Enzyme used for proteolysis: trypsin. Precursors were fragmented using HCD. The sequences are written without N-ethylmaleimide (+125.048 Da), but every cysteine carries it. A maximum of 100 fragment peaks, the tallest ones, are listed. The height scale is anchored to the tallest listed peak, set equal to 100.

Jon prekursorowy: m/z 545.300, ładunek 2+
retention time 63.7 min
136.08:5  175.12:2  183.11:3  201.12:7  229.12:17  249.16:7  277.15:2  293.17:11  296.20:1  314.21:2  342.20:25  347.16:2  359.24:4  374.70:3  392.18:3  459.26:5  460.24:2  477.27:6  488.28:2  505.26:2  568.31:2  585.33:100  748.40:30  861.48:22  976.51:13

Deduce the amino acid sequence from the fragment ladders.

For the precursor at m/z 545.300 in charge state 2+, the neutral mass is 1088.585 Da.

From a start of water plus a proton (19.018), the y ions read from the C-terminal end:
y1 175.12: +156.10 = R
y3 359.24: +184.12 = a gap that fits A + L/I (order open)
y4 488.28: +129.04 = E
y5 585.33: +97.05 = P
y6 748.40: +163.07 = Y
y7 861.48: +113.08 = L/I
y8 976.51: +115.03 = D
Beyond the last y ion, up to the whole peptide (MH+): 113.08 = L/I

Stepping through the b ions from the N-terminus, beginning from a proton (1.007):
b2 229.12: +228.11 = a gap that fits D + L/I, or E + V, or M + P (order open)
b3 342.20: +113.08 = L/I
b4 505.26: +163.06 = Y

Partial sequence: LDLYPE[gap 184.12]R. Read L as L or I.

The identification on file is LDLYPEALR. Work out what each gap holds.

184.12: AL, 184.121 by calculation
Whole peptide: calculated 1088.587 Da, measured 1088.585.

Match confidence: 0.99
Labelled peaks: 175.12 is y1, 359.24 is y3, 488.28 is y4, 585.33 is y5, 293.17 is y5 2+, 748.40 is y6, 374.70 is y6 2+, 861.48 is y7, 976.51 is y8, 229.12 is b2, 342.20 is b3, 505.26 is b4, 568.31 is y5-NH3, 201.12 is a2, 314.21 is a3, 477.27 is a4, 249.16 is int. LY-CO, 277.15 is int. LY, 392.18 is int. DLY, 136.08 is Y immonium